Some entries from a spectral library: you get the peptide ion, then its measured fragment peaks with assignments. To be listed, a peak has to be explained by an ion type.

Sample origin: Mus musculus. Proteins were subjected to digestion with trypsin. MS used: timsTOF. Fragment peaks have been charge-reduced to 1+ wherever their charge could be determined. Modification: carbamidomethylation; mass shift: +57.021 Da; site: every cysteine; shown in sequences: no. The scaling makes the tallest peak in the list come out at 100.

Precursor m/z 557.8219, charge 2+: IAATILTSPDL
mass 86.097; ab 100; assignment imm(L/I)
mass 132.102; ab 13; assignment y1
mass 157.097; ab 4; assignment int SP-CO
mass 157.134; ab 9; assignment a2
mass 185.092; ab 9; assignment int SP
mass 185.128; ab 14; assignment b2
mass 187.144; ab 3; assignment int TI-CO
mass 197.128; ab 3; assignment int TI-H2O
mass 199.180; ab 9; assignment int IL-CO
mass 213.087; ab 25; assignment int PD
mass 215.139; ab 8; assignment int TI
mass 226.119; ab 5; assignment int AAT-H2O
mass 227.176; ab 11; assignment int IL
mass 229.118; ab 4; assignment y2-H2O
mass 244.130; ab 3; assignment int AAT
mass 247.129; ab 6; assignment y2
mass 256.166; ab 3; assignment b3
mass 268.164; ab 4; assignment int ATI-H2O
mass 286.176; ab 2; assignment int ATI
mass 300.120; ab 6; assignment int SPD
mass 310.210; ab 3; assignment int TIL-H2O
mass 328.221; ab 3; assignment int TIL
mass 339.203; ab 10; assignment b4-H2O
mass 344.181; ab 41; assignment y3
mass 357.213; ab 6; assignment b4
mass 413.201; ab 2; assignment y4-H2O
mass 431.215; ab 9; assignment y4
mass 452.289; ab 6; assignment b5-H2O
mass 470.298; ab 4; assignment b5
Match confidence: 99%